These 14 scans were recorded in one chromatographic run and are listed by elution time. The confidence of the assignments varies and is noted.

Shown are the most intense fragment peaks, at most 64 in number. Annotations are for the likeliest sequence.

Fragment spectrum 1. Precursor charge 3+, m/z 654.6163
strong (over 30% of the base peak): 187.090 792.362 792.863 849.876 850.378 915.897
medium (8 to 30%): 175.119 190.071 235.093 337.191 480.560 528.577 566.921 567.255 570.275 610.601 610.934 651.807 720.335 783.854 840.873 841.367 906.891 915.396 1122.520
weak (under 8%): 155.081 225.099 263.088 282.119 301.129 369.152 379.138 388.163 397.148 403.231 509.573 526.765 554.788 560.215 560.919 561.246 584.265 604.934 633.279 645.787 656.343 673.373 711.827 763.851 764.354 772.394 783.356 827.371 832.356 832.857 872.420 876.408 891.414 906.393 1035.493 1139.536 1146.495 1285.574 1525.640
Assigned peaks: 175.119 is y1; 225.099 is int. SH; 235.093 is a2; 263.088 is b2; 282.119 is int. GSH; 301.129 is int. HY; 337.191 is y5^2+; 388.163 is int. SHY; 397.148 is int. N[Deamidated]GSH; 403.231 is y3; 528.577 is y13^3+; 566.921 is y14^3+; 567.255 is y14^3+ 13C; 570.275 is y9^2+; 610.601 is y15^3+; 610.934 is y15^3+ 13C; 651.807 is y10^2+; 656.343 is y5-NH3; 673.373 is y5; 711.827 is y11-NH3^2+; 720.335 is y11^2+; 763.851 is y12^2+; 764.354 is y12^2+ 13C; 783.356 is y13-H2O^2+; 783.854 is y13-NH3^2+; 792.362 is y13^2+; 792.863 is y13^2+ 13C; 840.873 is y14-H2O^2+; 841.367 is y14-NH3^2+; 849.876 is y14^2+; 850.378 is y14^2+ 13C; 872.420 is y7-NH3; 906.393 is y15-H2O^2+; 906.891 is y15-NH3^2+; 915.396 is y15^2+; 915.897 is y15^2+ 13C; 1035.493 is y8-NH3; 1122.520 is y9-NH3; 1139.536 is y9; 1285.574 is y10-NH3
Proposed peptides:
1. MMN[Deamidated]GSHYSYSENRVER as its M+1 isotope (fairly high)
Explained intensity: 83%
Bond coverage: 10 of 15
Order not shown by the fragments: S8-E11, N12-R13, V14-E15

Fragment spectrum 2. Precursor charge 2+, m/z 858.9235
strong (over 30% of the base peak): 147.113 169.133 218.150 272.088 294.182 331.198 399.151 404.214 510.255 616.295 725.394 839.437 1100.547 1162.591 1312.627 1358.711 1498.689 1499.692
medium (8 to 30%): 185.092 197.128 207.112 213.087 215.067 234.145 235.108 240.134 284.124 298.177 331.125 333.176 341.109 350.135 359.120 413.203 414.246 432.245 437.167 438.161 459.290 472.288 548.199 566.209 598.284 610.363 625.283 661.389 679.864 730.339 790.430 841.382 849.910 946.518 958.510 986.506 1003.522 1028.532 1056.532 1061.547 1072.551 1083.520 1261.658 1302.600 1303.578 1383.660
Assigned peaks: 147.113 is y1; 169.133 is int. PV-CO; 185.092 is int. PD-CO; 197.128 is int. PV; 213.087 is int. PD; 218.150 is y2; 240.134 is b3-H2O; 284.124 is int. PDA; 333.176 is y3; 399.151 is int. PDAD; 404.214 is y4; 414.246 is b4; 598.284 is y6-H2O; 610.363 is b6; 616.295 is y6; 725.394 is b7; 730.339 is y7; 839.437 is b8; 849.910 is prec-NH3^2+; 958.510 is a9; 986.506 is b9; 1072.551 is a10; 1083.520 is b10-NH3; 1100.547 is b10; 1302.600 is y12; 1312.627 is b12; 1383.660 is b13; 1498.689 is b14; 1499.692 is b14 13C
Proposed peptides:
1. GTVRPVDNFNPDADAK as its M+1 isotope (high)
Explained intensity: 58%
Bond coverage: 10 of 15
Order not shown by the fragments: G1-R4, P5-V6, P11-D12

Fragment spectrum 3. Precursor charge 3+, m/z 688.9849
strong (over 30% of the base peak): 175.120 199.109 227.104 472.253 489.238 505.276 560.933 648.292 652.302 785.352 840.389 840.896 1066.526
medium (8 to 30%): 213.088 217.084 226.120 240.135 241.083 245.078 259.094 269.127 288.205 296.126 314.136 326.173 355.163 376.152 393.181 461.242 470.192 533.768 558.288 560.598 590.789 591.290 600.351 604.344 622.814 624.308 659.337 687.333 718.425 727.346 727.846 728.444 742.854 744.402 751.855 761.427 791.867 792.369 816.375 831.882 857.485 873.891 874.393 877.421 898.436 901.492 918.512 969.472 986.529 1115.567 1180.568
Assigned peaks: 175.120 is y1; 296.126 is int. PES-H2O; 314.136 is int. PES; 393.181 is y6^2+; 533.768 is y9^2+; 590.789 is y10^2+; 591.290 is y10^2+ 13C; 648.292 is y5; 727.346 is y12^2+; 727.846 is y12^2+ 13C; 785.352 is y6; 791.867 is y13^2+; 792.369 is y13^2+ 13C; 831.882 is y14-NH3^2+; 840.389 is y14^2+; 840.896 is y14^2+ 13C; 898.436 is y7; 969.472 is y8; 1066.526 is y9; 1180.568 is y10
Proposed peptides:
1. SAPEPESWNPALHC[Carbamidomethyl]QQGR as its M+1 isotope (high)
Explained intensity: 39%
Bond coverage: 10 of 17
Order not shown by the fragments: S1-E4, S7-W8, C14-G17

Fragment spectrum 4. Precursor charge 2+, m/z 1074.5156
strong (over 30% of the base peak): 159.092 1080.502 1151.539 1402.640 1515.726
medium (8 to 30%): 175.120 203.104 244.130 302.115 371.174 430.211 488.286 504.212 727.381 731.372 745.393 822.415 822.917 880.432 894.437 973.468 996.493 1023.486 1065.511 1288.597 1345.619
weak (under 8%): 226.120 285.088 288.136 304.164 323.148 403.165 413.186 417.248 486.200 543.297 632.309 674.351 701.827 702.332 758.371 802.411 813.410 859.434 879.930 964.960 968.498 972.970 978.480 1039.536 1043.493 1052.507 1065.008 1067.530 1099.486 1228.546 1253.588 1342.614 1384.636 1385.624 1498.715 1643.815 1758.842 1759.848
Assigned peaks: 159.092 is Imm-W; 175.120 is y1; 203.104 is b2; 244.130 is int. DK; 288.136 is int. TW; 302.115 is int. WD; 304.164 is y2; 323.148 is int. GGHA; 371.174 is b3-H2O; 403.165 is int. TWD; 417.248 is y3; 430.211 is int. WDK; 486.200 is b4-H2O; 488.286 is y4; 504.212 is b4; 543.297 is int. WDKL; 632.309 is b5; 674.351 is y6; 701.827 is y14^2+; 702.332 is y14^2+ 13C; 727.381 is b6-H2O; 731.372 is y7; 745.393 is b6; 758.371 is y15^2+; 802.411 is b7; 813.410 is y16-H2O^2+; 822.415 is y16^2+; 822.917 is y16^2+ 13C; 859.434 is b8; 879.930 is y17^2+; 880.432 is y17^2+ 13C; 894.437 is y8; 968.498 is a9; 972.970 is y18^2+; 973.468 is y18^2+ 13C; 978.480 is b9-H2O; 996.493 is b9; 1023.486 is y9; 1039.536 is a10; 1065.008 is prec-H2O^2+; 1065.511 is prec-NH3^2+; 1067.530 is b10; 1080.502 is y10; 1151.539 is y11; 1253.588 is b12; 1288.597 is y12; 1345.619 is y13; 1384.636 is y14-H2O; 1385.624 is y14-NH3; 1402.640 is y14; 1515.726 is y15; 1643.815 is y16; 1758.842 is y17; 1759.848 is y17 13C
Proposed peptides:
1. TTWDKLGGHAGEYGGEALER as its M+1 isotope (high)
Explained intensity: 94%
Bond coverage: 17 of 19
Order not shown by the fragments: G15-E16

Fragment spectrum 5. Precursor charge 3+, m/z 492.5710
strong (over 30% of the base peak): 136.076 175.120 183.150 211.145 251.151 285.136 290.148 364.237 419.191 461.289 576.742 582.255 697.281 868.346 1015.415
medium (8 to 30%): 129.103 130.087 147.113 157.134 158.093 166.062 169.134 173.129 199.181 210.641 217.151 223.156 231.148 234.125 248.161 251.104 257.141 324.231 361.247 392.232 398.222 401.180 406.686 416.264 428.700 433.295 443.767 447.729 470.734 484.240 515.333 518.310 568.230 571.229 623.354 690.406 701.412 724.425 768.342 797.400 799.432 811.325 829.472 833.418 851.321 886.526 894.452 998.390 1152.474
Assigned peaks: 136.076 is Imm-Y; 158.093 is y1-NH3; 175.120 is y1; 183.150 is a2; 211.145 is b2; 223.156 is int. IH-CO; 231.148 is b4^2+; 251.151 is int. IH; 257.141 is int. HF-CO; 285.136 is int. HF; 290.148 is y2; 324.231 is b3; 364.237 is int. LIH; 398.222 is int. IHF; 401.180 is y3-H2O; 419.191 is y3; 433.295 is a4; 447.729 is b8^2+; 461.289 is b4; 568.230 is y9-NH3^2+; 576.742 is y9^2+; 582.255 is y4; 697.281 is y5; 811.325 is y6; 851.321 is y7-NH3; 868.346 is y7; 894.452 is b8; 998.390 is y8-NH3; 1015.415 is y8; 1152.474 is y9
Proposed peptides:
1. PLIHFGNDYEDR (high)
Explained intensity: 68%
Bond coverage: 10 of 11
Order not shown by the fragments: P1-L2

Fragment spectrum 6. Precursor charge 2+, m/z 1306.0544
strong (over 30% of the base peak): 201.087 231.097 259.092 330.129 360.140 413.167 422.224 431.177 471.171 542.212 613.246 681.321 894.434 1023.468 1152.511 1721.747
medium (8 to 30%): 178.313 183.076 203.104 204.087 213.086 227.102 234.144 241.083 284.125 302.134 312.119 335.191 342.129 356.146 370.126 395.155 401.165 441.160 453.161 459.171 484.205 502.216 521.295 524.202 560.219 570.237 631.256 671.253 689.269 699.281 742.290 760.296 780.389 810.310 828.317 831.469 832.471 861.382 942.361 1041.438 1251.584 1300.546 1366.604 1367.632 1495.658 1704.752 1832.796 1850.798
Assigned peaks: 183.076 is b2-H2O; 201.087 is b2; 203.104 is int. ET-CO; 213.086 is int. ET-H2O; 227.102 is int. EP; 231.097 is int. ET; 234.144 is y2; 241.083 is int. EE-H2O; 259.092 is int. EE; 284.125 is b3-H2O; 302.134 is b3; 312.119 is int. EEA-H2O; 330.129 is int. EEA; 335.191 is y3; 342.129 is int. ETE-H2O; 356.146 is int. EEP; 360.140 is int. ETE; 413.167 is b4-H2O; 422.224 is y4; 431.177 is b4; 459.171 is int. EEAE; 471.171 is int. PEED; 521.295 is y5; 542.212 is b5-H2O; 560.219 is b5; 570.237 is int. PEEDV; 613.246 is b6-H2O; 631.256 is b6; 681.321 is y6; 699.281 is int. PEEDVE; 742.290 is b7-H2O; 760.296 is b7; 780.389 is y7; 861.382 is y15^2+; 894.434 is y8; 1023.468 is y9; 1152.511 is y10; 1251.584 is y11; 1366.604 is y12; 1495.658 is y13; 1721.747 is y15; 1832.796 is y16-H2O; 1850.798 is y16
Proposed peptides:
1. AETEEAEEPEEDVEENVC[Carbamidomethyl]VSTSK as its M+1 isotope (high)
Explained intensity: 82%
Bond coverage: 19 of 22
Order not shown by the fragments: A1-E2, P9-E10, S22-K23

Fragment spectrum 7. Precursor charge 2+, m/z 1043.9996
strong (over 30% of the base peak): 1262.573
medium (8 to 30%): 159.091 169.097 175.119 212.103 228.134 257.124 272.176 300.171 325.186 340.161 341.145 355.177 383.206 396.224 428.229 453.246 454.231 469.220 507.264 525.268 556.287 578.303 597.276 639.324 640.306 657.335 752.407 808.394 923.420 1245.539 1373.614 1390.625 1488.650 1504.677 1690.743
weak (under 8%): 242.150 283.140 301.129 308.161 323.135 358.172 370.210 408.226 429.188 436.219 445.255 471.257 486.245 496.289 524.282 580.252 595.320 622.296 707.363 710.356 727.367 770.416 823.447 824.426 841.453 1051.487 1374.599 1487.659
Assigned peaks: 159.091 is Imm-W; 169.097 is int. PA; 175.119 is y1; 212.103 is int. NP; 228.134 is b2; 283.140 is int. NPA; 301.129 is int. WN; 308.161 is b3-NH3; 325.186 is b3; 340.161 is int. NQP; 355.177 is int. PAW; 396.224 is b4; 429.188 is int. WNQ; 469.220 is int. NPAW; 507.264 is y4; 578.303 is y5; 597.276 is int. PAWNQ; 808.394 is y7; 923.420 is y8; 1051.487 is y9; 1245.539 is y11-NH3; 1262.573 is y11; 1373.614 is y12-NH3; 1390.625 is y12; 1487.659 is y13-NH3; 1488.650 is y13-NH3 13C; 1504.677 is y13; 1690.743 is y14
Proposed peptides:
1. LNPAWNQPNQDTEAGFQR as its M+1 isotope (high)
Explained intensity: 55%
Bond coverage: 12 of 17
Order not shown by the fragments: L1-N2, P8-N9, T12-E13, G15-Q17

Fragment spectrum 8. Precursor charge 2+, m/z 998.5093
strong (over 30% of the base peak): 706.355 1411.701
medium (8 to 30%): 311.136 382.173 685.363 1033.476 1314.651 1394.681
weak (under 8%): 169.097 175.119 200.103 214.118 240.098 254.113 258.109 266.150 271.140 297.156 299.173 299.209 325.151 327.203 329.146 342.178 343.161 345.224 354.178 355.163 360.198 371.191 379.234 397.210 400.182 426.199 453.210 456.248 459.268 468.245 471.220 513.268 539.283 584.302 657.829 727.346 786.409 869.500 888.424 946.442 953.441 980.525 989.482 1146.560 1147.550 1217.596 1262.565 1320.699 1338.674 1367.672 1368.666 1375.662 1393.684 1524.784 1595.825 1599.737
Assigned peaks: 169.097 is int. PA; 175.119 is y1; 200.103 is int. QA; 214.118 is int. AAA; 240.098 is b2-H2O; 258.109 is b2; 266.150 is int. PPA; 271.140 is int. QAA; 311.136 is b3-H2O; 327.203 is int. AAAL; 329.146 is b3; 342.178 is int. QAAA; 360.198 is y3; 379.234 is int. ALPP; 382.173 is b4-H2O; 400.182 is b4; 453.210 is b5-H2O; 459.268 is y4; 471.220 is b5; 584.302 is b6; 657.829 is y12^2+; 685.363 is y6; 706.355 is y13^2+; 786.409 is y7; 946.442 is y8; 989.482 is prec-NH3^2+; 1033.476 is y9; 1146.560 is y10; 1217.596 is y11; 1314.651 is y12; 1393.684 is y13-H2O; 1394.681 is y13-NH3; 1411.701 is y13; 1524.784 is y14; 1595.825 is y15
Proposed peptides:
1. EQAAALPPALSC[Carbamidomethyl]TPEVQGR as its M+1 isotope (high)
Explained intensity: 79%
Bond coverage: 15 of 18
Order not shown by the fragments: E1-Q2, P14-E15, Q17-G18

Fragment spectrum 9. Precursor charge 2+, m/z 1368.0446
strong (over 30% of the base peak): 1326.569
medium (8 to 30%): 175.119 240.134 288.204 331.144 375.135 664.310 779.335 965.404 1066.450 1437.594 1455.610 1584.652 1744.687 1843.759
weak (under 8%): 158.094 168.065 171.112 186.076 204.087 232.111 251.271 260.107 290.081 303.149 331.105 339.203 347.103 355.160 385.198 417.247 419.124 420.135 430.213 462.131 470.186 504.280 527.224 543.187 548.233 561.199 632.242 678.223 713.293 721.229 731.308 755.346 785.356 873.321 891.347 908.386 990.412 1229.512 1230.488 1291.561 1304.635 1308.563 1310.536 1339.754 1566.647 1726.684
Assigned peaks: 158.094 is y1-NH3; 171.112 is b2; 175.119 is y1; 232.111 is int. C[Carbamidomethyl]V-CO; 260.107 is int. C[Carbamidomethyl]V; 288.204 is y2; 290.081 is int. EC[Carbamidomethyl]; 303.149 is a3; 331.144 is b3; 347.103 is int. GEC[Carbamidomethyl]; 375.135 is int. C[Carbamidomethyl]VD; 417.247 is y3; 419.124 is int. C[Carbamidomethyl]EE; 420.135 is int. C[Carbamidomethyl]VC[Carbamidomethyl]; 430.213 is b4; 462.131 is int. DGEC[Carbamidomethyl]; 504.280 is y4; 527.224 is b5-H2O; 548.233 is int. PYTGE; 664.310 is y5; 713.293 is b7-H2O; 731.308 is b7; 779.335 is y6; 873.321 is b8-H2O; 908.386 is y7; 965.404 is y8; 990.412 is b9; 1066.450 is y9; 1229.512 is y10; 1308.563 is y11-H2O; 1326.569 is y11; 1437.594 is y12-H2O; 1455.610 is y12; 1566.647 is y13-H2O; 1584.652 is y13; 1726.684 is y14-H2O; 1744.687 is y14; 1843.759 is y15
Proposed peptides:
1. GLC[Carbamidomethyl]VDGEC[Carbamidomethyl]VC[Carbamidomethyl]EEPYTGEDC[Carbamidomethyl]SELR as its M+1 isotope (high)
Explained intensity: 83%
Bond coverage: 19 of 22
Order not shown by the fragments: G1-L2, D5-E7

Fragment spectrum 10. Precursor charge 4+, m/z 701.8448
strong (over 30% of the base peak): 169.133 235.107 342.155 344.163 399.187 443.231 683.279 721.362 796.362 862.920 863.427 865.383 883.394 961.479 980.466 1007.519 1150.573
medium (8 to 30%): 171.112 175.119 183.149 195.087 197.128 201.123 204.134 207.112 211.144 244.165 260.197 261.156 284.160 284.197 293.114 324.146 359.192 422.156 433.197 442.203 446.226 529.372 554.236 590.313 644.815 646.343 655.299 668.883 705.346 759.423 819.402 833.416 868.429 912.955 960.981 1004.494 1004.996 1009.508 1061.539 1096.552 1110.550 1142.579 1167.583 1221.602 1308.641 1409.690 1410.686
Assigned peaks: 169.133 is int. PV-CO; 171.112 is int. GL; 195.087 is b2; 197.128 is int. PV; 201.123 is int. IS; 204.134 is y2; 284.160 is int. SPV; 324.146 is b3-H2O; 342.155 is b3; 399.187 is int. PVSD; 433.197 is b8-H2O^2+; 442.203 is b8^2+; 554.236 is b5; 590.313 is y5; 683.279 is b6; 705.346 is y6; 796.362 is b7; 819.402 is y15^2+; 862.920 is y16^2+; 863.427 is y16^2+ 13C; 865.383 is b8-H2O; 883.394 is b8; 960.981 is y18^2+; 961.479 is y18^2+ 13C; 1004.494 is y19^2+; 1004.996 is y19^2+ 13C; 1150.573 is y10; 1221.602 is y11; 1308.641 is y12; 1409.690 is y13; 1410.686 is y13 13C
Proposed peptides:
1. HGFPDEISPVSDITSAGLFQDKEEGK as its M+1 isotope (high)
Explained intensity: 55%
Bond coverage: 15 of 25
Order not shown by the fragments: H1-G2, P4-D5, P9-V10, D12-I13, G17-Q20, K22-E24, G25-K26

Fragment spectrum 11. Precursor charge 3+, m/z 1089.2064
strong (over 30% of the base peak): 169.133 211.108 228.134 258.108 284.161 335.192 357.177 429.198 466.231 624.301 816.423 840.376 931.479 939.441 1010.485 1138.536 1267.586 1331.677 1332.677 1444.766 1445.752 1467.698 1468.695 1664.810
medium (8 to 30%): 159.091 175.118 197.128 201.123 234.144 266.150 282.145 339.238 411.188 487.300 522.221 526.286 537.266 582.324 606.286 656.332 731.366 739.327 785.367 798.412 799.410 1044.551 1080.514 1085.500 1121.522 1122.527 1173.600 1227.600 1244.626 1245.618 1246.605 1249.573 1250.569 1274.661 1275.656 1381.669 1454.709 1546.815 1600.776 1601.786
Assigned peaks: 169.133 is int. PV-CO; 197.128 is int. PV; 201.123 is int. SL; 211.108 is b2-NH3; 228.134 is b2; 234.144 is y2; 258.108 is int. QE; 266.150 is int. PVS-H2O; 284.161 is int. PVS; 335.192 is y3; 339.238 is int. PLK; 357.177 is b3; 429.198 is int. EPTT; 466.231 is y4; 526.286 is int. PVSLE; 537.266 is y5; 582.324 is int. PLKQD; 606.286 is y6-H2O; 624.301 is y6; 739.327 is y7; 785.367 is b7; 840.376 is y8; 939.441 is y9; 1010.485 is y10; 1121.522 is y11-NH3; 1122.527 is y11-NH3 13C; 1138.536 is y11; 1249.573 is y12-H2O; 1250.569 is y12-H2O 13C; 1267.586 is y12; 1467.698 is y14; 1468.695 is y14 13C; 1600.776 is b14; 1601.786 is b14 13C
Proposed peptides:
1. VQEPTTEPLKQDSFPVSLEQAVTDSAMTSK as its M+2 isotope (medium)
2. VQEPTTEPLKQ[Deamidated]DSFPVSLEQAVTDSAMTSK as its M+1 isotope (very low)

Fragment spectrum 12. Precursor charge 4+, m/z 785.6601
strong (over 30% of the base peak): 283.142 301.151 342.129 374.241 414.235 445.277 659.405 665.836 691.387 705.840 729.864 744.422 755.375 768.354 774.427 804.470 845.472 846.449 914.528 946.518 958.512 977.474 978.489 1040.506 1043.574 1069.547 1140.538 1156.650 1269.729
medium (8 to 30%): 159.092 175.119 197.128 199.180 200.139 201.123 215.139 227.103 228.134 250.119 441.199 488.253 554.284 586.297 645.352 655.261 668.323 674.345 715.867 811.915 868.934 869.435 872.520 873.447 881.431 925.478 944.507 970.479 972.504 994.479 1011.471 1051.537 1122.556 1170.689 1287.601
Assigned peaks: 342.129 is int. PED; 374.241 is y3; 414.235 is y8-H2O^2+; 441.199 is int. VPED; 445.277 is y4; 554.284 is int. PEDVL; 659.405 is y6; 668.323 is int. PEDVLN; 705.840 is b13^2+; 755.375 is b14^2+; 774.427 is y7; 811.915 is b15^2+; 845.472 is y8; 868.934 is b16^2+; 869.435 is b16^2+ 13C; 925.478 is b17^2+; 946.518 is y9; 970.479 is b9; 978.489 is y18-NH3^2+; 1040.506 is b19^2+; 1051.537 is b10-H2O; 1069.547 is b10
Proposed peptides:
1. KKEPVGDESVPEDVLNLDDLTADTLANLK as its M+1 isotope (high)
Explained intensity: 38%
Bond coverage: 14 of 28
Order not shown by the fragments: K1-S9, P11-D13, T24-L25, N27-K29

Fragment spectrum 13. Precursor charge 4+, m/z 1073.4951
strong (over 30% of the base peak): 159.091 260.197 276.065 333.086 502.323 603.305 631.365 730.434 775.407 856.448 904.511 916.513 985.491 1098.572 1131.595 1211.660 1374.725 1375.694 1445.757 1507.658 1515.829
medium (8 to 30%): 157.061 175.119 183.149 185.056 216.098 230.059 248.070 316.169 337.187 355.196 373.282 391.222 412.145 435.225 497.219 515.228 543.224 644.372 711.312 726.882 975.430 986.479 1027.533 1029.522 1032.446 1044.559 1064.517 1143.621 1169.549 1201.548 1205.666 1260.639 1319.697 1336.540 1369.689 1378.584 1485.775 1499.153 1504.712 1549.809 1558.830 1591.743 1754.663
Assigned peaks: 159.091 is Imm-W; 216.098 is int. SQ; 248.070 is a2; 260.197 is y2; 276.065 is b2; 333.086 is b3; 355.196 is int. GPLS; 373.282 is y3; 391.222 is int. PHR; 435.225 is int. SSFI; 502.323 is y4; 515.228 is a5; 543.224 is b5; 631.365 is y5; 711.312 is b7-H2O; 730.434 is y6; 916.513 is y7; 1027.533 is y8-NH3; 1032.446 is b10-H2O; 1044.559 is y8; 1131.595 is y9; 1169.549 is b21^2+; 1260.639 is y10; 1499.153 is y25-NH3^2+; 1504.712 is y12; 1507.658 is y25^2+; 1591.743 is y13
Proposed peptides:
1. C[Carbamidomethyl]DGPLSVSSFIIPHRPDNEESC[Carbamidomethyl]NSSEDESQWVEELIK as its M+1 isotope (fairly high)
Explained intensity: 47%
Bond coverage: 16 of 36
Order not shown by the fragments: C1-D2, P4-L5, S6-I12, P13-S21, C22-S24, E26-D27, I36-K37

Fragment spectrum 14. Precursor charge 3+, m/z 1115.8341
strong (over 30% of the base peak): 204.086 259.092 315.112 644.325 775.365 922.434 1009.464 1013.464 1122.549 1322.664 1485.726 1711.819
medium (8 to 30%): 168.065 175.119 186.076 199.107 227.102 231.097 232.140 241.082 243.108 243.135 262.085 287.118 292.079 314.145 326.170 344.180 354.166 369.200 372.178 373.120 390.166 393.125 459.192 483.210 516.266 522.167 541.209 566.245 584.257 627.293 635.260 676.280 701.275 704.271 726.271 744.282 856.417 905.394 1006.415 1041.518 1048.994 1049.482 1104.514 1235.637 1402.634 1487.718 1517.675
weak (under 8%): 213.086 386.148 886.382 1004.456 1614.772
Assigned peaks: 175.119 is y1; 199.107 is int. PE-CO; 227.102 is int. PE; 231.097 is a2; 232.140 is y2; 241.082 is b2-H2O; 243.108 is int. NQ; 243.135 is int. EL; 259.092 is b2; 262.085 is int. TC[Carbamidomethyl]; 292.079 is int. C[Carbamidomethyl]M; 314.145 is int. NQA; 315.112 is int. PGC[Carbamidomethyl]; 344.180 is a3; 354.166 is b3-H2O; 369.200 is y3; 372.178 is b3; 386.148 is int. APGC[Carbamidomethyl]; 390.166 is int. PEY; 393.125 is int. TC[Carbamidomethyl]M; 483.210 is b4-H2O; 516.266 is y4; 522.167 is int. ETC[Carbamidomethyl]M; 541.209 is int. PGC[Carbamidomethyl]PE; 584.257 is b5-H2O; 627.293 is y6-NH3; 644.325 is y6; 704.271 is int. PGC[Carbamidomethyl]PEY; 744.282 is b6-H2O; 775.365 is y7; 856.417 is y15^2+; 922.434 is y8; 1004.456 is y18-H2O^2+; 1006.415 is b8; 1009.464 is y9; 1013.464 is y18^2+; 1048.994 is y19^2+; 1104.514 is y20-NH3^2+; 1122.549 is y10; 1235.637 is y11; 1322.664 is y12; 1485.726 is y13; 1614.772 is y14; 1711.819 is y15
Proposed peptides:
1. EELETC[Carbamidomethyl]MINQAPGC[Carbamidomethyl]PEYSILSFMGAFHGR as its M+1 isotope (low)
2. EELETC[Carbamidomethyl]MIN[Deamidated]QAPGC[Carbamidomethyl]PEYSILSFMGAFHGR (very low)
3. EELETC[Carbamidomethyl]MINQ[Deamidated]APGC[Carbamidomethyl]PEYSILSFMGAFHGR (very low)

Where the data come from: The sample comes from Zalophus californianus. Post-mortem CSF (100 µg protein) lysed in SDS/TEAB, reduced with DTT, alkylated with chloroacetamide, S-Trap trypsin digestion, C18 cleanup; nano-LC C18 65 min gradient on Orbitrap Fusion Lumos, positive mode, DDA with HCD. Sample details: material: cerebrospinal fluid; setting: stranded animals in rehabilitation, collected post-mortem. For digestion, trypsin was used. Acquisition was done on Orbitrap Fusion Lumos.